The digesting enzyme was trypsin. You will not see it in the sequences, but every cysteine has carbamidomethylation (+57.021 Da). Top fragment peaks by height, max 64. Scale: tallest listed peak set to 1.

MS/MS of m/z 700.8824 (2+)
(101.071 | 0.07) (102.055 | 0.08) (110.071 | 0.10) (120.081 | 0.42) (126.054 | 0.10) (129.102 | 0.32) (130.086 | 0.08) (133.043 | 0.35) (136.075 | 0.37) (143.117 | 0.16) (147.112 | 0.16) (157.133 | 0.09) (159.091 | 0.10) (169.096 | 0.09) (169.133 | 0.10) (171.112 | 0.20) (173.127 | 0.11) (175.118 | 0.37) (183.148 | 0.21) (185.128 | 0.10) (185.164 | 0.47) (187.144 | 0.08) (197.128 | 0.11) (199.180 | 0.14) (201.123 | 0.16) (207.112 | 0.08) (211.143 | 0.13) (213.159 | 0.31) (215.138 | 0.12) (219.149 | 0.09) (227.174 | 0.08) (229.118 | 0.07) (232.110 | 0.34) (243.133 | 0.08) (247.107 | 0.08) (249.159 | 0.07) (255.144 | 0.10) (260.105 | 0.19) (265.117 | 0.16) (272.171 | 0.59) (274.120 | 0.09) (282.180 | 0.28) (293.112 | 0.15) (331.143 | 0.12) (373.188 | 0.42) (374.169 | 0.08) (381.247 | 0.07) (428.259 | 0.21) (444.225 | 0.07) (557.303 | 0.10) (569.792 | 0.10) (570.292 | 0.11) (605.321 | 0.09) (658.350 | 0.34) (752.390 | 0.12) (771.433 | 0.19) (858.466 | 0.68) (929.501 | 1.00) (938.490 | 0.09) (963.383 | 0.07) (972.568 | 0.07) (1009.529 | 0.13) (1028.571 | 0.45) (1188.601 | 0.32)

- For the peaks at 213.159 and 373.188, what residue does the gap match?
  The residue matching the gap of 160.029 is cysteine (C) with carbamidomethylation, residue mass 160.031.

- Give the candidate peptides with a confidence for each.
  VLCVASLTEGVPR
Estimated probability: 99%

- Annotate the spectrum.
  175.118 y1, 272.171 y2, 428.259 y4, 557.303 y5, 658.350 y6, 771.433 y7, 858.466 y8, 929.501 y9, 1028.571 y10, 1188.601 y11, 213.159 b2, 373.188 b3, 255.144 y2-NH3, 185.164 a2, 143.117 VA-CO internal, 169.133 VP-CO internal, 171.112 VA internal, 173.127 SL-CO internal, 187.144 LT-CO internal, 197.128 VP internal, 201.123 SL internal, 215.138 LT internal, 232.110 CV-CO internal, 260.105 CV internal, 274.120 LC internal, 331.143 CVA internal, 444.225 LCVA internal, 102.055 imm(E), 133.043 imm(C(cam))

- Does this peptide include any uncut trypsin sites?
  None.

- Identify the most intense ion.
  The peak at m/z 929.501 comes from y9, that is, the last 9 residues (ASLTEGVPR), charge 1+.

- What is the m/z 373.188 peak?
  The ion b3 accounts for m/z 373.188: the first 3 residues (VLC), charge 1+.

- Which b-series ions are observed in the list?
  b2 and b3.